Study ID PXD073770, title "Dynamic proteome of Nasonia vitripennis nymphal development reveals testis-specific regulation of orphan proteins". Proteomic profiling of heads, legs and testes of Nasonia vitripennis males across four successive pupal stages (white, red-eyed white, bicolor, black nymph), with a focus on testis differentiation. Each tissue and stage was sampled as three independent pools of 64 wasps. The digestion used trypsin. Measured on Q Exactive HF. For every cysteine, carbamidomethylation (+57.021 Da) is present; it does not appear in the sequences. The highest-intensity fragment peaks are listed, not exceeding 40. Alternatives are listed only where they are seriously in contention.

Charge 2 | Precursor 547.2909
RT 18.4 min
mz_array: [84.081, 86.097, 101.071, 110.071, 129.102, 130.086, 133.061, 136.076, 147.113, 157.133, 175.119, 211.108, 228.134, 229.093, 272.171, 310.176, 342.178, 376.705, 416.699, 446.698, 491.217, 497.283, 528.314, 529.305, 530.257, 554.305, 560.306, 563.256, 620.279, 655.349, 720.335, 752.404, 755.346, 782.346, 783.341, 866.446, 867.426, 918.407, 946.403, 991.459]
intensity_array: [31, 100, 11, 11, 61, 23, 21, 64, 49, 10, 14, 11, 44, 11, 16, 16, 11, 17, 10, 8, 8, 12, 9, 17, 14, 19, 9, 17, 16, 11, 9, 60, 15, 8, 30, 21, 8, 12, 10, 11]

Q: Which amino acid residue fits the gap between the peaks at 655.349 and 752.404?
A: The gap comes to 97.055. The residue that fits is proline (P), residue mass 97.053.

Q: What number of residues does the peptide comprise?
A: Residue count: 10.

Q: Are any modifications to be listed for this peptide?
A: No modifications to list.

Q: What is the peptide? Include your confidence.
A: INNPTGPQPR [0.99]

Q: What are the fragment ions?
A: immonium L/I = 86.097 | immonium Q = 101.071 | y(1) = 175.119 | b(2)-NH3 = 211.108 | b(2) = 228.134 | y(2) = 272.171 | b(3) = 342.178 | y(7) 2+ = 376.705 | y(4) = 497.283 | y(5) = 554.305 | y(6) = 655.349 | y(7) = 752.404 | y(8) = 866.446

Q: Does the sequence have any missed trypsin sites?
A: None were missed.

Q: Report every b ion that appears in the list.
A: b2 and b3.

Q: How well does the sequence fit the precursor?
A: Taking 547.2911 as the calculated m/z, the error equals -0.3 ppm.